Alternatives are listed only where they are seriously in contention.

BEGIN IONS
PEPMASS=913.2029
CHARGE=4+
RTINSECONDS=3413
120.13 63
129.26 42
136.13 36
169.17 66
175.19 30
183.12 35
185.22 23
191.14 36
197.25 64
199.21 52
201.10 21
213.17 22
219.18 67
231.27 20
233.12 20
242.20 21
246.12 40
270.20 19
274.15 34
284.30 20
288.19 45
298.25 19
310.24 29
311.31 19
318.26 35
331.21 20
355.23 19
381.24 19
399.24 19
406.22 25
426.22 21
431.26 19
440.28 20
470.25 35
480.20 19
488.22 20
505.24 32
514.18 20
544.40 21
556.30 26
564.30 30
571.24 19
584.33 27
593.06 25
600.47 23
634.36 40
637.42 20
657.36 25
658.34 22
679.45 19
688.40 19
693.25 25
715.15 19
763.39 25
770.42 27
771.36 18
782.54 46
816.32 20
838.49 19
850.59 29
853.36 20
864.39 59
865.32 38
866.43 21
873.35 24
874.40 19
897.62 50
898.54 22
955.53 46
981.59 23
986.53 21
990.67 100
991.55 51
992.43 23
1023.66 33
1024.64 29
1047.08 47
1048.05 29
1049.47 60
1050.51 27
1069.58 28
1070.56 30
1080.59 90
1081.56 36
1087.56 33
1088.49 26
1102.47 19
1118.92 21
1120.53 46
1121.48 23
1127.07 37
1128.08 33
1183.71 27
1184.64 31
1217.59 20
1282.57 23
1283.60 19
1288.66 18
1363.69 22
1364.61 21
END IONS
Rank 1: FAVLKEQGLTPVLC(cam)IGETEAENEAGKTEEVC(cam)AR as its M+1 isotope
Match probability: 0.90
Other possibilities: none close
Modifications: carbamidomethylation on C14 and carbamidomethylation on C31
Calculated monoisotopic mass: 3647.7811 Da
Source protein: Triosephosphate isomerase (tpiA, P0A860)
Stretches of unproven order: F1-A2, K5-E6, Q7-L9, G16-E17, T18-E19, A20-E21, N22-E23
Peak identities: y1 = 175.19 | y2 = 246.12 | y3 = 406.22 | y4 = 505.24 | y5 = 634.36 | y6 = 763.39 | y7 = 864.39 | y8 = 992.43 | y9 = 1049.47 | y10 = 1120.53 | y12 = 1363.69 | y14 2+ = 782.54 | y16 2+ = 897.62 | y18 2+ = 990.67 | y19 2+ = 1047.08 | y20 2+ = 1127.07 | y21 2+ = 1183.71 | b2 = 219.18 | b3 = 318.26 | b4 = 431.26 | b6 = 688.40 | b9 = 986.53 | b10 = 1087.56 | b10 2+ = 544.40 | b11 = 1184.64 | y4-NH3 = 488.22 | b2-H2O = 201.10 | b10-H2O = 1069.58 | a2 = 191.14 | Imm-F = 120.13 | y7 isotope = 865.32 | y9 isotope = 1050.51 | b10 isotope = 1088.49 | y10 isotope = 1121.48 | y12 isotope = 1364.61

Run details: The origin of the sample is Escherichia coli. The sample: material: cell pellet; medium: Mueller-Hinton II broth; time: overnight culture. The proteins underwent trypsin digestion. Instrument: Orbitrap Fusion Lumos (fragmentation by HCD). Expect fragment mass errors of up to 0.5 m/z.